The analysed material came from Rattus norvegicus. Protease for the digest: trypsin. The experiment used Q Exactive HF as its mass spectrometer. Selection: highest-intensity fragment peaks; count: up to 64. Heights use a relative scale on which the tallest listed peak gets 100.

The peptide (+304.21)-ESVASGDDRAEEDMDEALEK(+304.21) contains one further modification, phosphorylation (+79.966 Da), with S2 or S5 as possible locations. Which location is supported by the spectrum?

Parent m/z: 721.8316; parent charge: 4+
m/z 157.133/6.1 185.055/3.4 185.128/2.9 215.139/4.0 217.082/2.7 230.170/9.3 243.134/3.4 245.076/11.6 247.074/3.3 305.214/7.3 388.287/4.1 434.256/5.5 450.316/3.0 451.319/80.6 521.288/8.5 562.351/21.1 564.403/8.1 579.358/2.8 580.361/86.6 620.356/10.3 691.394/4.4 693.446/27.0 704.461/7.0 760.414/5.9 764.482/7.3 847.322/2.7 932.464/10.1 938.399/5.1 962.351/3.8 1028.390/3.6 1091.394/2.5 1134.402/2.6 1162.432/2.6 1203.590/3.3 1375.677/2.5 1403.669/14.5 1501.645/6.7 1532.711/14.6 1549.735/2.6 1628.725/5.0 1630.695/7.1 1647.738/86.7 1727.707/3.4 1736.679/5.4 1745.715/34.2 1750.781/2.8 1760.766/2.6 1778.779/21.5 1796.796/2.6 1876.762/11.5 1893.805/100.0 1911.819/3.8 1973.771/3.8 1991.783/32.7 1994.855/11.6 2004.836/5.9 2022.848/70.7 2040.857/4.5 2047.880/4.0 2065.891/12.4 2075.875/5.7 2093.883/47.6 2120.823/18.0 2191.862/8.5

Ion evidence (b2+ at 521.288, b3+ at 620.356 and b4+ at 691.394) fits S5, not S2. The site turns out to be S5: (+304.21)-ESVAS(+79.97)GDDRAEEDMDEALEK(+304.21).

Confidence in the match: very strong
Fragment annotation: internal-AL-CO (157.133) | internal-AL (185.128) | internal-LE-CO (215.139) | internal-ED-CO (217.082) | internal-LE (243.134) | internal-ED (245.076) | internal-DM (247.074) | whole tag (305.214) | b1+ (434.256) | y1+ (451.319) | b2+ (521.288) | y2-H2O+ (562.351) | y2+ (580.361) | b3+ (620.356) | b4+ (691.394) | y3+ (693.446) | b5-H3PO4+ (760.414) | y4+ (764.482) | b7-H3PO4+ (932.464) | b9-H3PO4+ (1203.590) | b11-H3PO4+ (1403.669) | b11+ (1501.645) | b12-H3PO4+ (1532.711) | b12+ (1630.695) | b13-H3PO4+ (1647.738) | b13-H2O+ (1727.707) | b13+ (1745.715) | b14-H3PO4+ (1778.779) | b14+ (1876.762) | b15-H3PO4+ (1893.805) | b15-H2O+ (1973.771) | b15+ (1991.783) | b16-H3PO4+ (2022.848) | b17-H3PO4+ (2093.883) | b16+ (2120.823) | b17+ (2191.862)